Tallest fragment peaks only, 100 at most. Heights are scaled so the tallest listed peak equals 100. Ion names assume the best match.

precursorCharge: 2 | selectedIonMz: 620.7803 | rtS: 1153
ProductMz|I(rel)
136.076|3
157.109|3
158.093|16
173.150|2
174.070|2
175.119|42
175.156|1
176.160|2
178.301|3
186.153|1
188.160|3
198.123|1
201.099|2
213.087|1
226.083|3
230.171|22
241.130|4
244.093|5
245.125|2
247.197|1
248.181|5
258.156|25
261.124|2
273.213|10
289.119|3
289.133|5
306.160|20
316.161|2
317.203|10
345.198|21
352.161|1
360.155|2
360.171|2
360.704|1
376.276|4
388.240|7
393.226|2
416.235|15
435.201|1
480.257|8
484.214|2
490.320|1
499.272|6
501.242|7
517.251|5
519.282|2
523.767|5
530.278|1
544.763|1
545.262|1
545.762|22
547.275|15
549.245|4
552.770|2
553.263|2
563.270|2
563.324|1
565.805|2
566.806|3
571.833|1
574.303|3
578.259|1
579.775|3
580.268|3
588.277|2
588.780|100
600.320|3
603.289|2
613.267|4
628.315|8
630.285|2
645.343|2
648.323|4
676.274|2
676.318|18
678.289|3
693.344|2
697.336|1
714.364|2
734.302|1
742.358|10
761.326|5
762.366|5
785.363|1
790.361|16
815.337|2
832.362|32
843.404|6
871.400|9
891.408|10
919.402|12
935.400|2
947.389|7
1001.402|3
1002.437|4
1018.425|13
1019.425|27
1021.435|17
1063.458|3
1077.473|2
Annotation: {"y1 +R": 175.119, "y2 +M": 306.160, "y3 +E": 435.201, "y4 +N": 549.245, "y5 +E": 678.289, "b1 +(+229.16)-D": 345.198, "b2 +A": 416.235, "b3 +M(+15.99)": 563.270, "b6 +ENE": 935.400, "y1-H2O": 157.109, "y1-NH3": 158.093, "y2-NH3": 289.133, "y6-CH4SO": 761.326, "y7-CH4SO": 832.362, "b3-CH4SO": 499.272, "b3-H2O": 545.262, "b4-CH4SO": 628.315, "b5-CH4SO": 742.358, "b6-CH4SO": 871.400, "b7-CH4SO": 1002.437, "a1": 317.203, "a2": 388.240, "precursor-CH4SO++": 588.780, "whole tag": 230.171}
Interpretation: (+229.16)-DAM(+15.99)ENEMR (near certain)
Monoisotopic mass: 1239.5427 Da
Precursor mass error: +2.7 ppm
Backbone bonds with an ion: 7 of 7
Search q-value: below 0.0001
From protein: MICOS complex subunit Mic60 (Immt, Q8CAQ8)
Order not shown by the fragments: none

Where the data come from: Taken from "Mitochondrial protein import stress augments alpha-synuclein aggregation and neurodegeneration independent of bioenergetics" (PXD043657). Sample from Mus musculus. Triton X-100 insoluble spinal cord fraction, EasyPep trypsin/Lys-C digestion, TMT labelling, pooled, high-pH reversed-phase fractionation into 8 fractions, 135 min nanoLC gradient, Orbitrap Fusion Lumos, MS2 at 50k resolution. Sample conditions: material: spinal cord, Triton X-100 insoluble fraction; extract: 0.5% Triton X-100 insoluble fraction. The peptides come from proteins digested with trypsin. Run on Orbitrap Fusion Lumos.